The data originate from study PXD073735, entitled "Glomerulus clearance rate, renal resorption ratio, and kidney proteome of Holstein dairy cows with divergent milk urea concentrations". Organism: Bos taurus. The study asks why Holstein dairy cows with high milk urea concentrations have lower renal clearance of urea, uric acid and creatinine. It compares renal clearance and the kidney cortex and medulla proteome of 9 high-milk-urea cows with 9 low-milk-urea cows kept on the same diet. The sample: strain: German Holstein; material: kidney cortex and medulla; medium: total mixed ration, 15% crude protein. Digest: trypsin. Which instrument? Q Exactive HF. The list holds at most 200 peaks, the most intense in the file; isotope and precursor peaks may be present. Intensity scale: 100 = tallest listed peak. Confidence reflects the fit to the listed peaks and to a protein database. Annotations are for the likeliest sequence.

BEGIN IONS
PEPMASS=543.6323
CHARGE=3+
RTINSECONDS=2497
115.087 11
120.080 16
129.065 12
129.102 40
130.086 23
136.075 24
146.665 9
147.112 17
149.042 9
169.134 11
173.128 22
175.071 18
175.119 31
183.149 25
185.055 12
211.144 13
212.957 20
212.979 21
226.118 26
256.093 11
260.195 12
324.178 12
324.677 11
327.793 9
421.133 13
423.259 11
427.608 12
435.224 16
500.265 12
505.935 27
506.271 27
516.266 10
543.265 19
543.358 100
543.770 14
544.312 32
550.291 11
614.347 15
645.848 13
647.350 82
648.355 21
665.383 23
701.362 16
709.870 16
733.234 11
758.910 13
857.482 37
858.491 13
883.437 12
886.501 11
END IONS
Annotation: y1 (175.119), y3^2 (226.118), y4 (550.291), y5 (647.350), y5^2 (324.178), y7 (857.482), y11^2 (645.848), y12^2 (709.870), y13^3 (505.935), b2 (211.144), b8^2 (435.224), y12-17^2 (701.362), a2 (183.149), imm F (120.080), y5^2 13C (324.677), y13^3 13C (506.271), y5 13C (648.355), y7 13C (858.491)
Shortlist:
- LPQTGM(+15.99)KPLPVFER 99%
Mods: oxidation on M6 | Formula: C74H121N19O20S | Calculated mass: 1627.8756 Da | Precursor error: -0.3 ppm | Cleavages seen: 9 of 13 | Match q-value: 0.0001 | Taxon: Bos taurus | Observed mass: 1627.875 Da | Order not shown by the fragments: T4-K7, F12-E13